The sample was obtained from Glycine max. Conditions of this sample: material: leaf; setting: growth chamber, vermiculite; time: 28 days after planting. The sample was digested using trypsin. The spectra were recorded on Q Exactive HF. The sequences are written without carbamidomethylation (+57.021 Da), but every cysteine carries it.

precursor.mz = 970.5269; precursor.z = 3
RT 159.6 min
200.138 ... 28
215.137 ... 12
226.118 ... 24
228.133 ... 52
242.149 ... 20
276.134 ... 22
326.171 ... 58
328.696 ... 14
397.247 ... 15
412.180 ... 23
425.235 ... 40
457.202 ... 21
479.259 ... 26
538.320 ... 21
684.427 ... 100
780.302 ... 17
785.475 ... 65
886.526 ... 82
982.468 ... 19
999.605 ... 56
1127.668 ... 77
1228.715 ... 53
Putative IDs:
1. NLNDPENAIIGAFAGALTGAITTPLDVIK, 90%
PTMs: none | Calculated mass: 2908.5546 Da | Bond coverage: 8 of 28 | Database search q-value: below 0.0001 | Precursor neutral mass: 2908.559 Da
Annotation: [(684.427, "y6"), (785.475, "y7"), (886.526, "y8"), (999.605, "y9"), (1127.668, "y11"), (1228.715, "y12"), (228.133, "b2"), (457.202, "b4"), (200.138, "a2"), (215.137, "LT internal"), (242.149, "IGA internal"), (276.134, "GAF internal"), (326.171, "PLD internal"), (412.180, "PENA internal"), (425.235, "PLDV internal"), (538.320, "PLDVI internal")]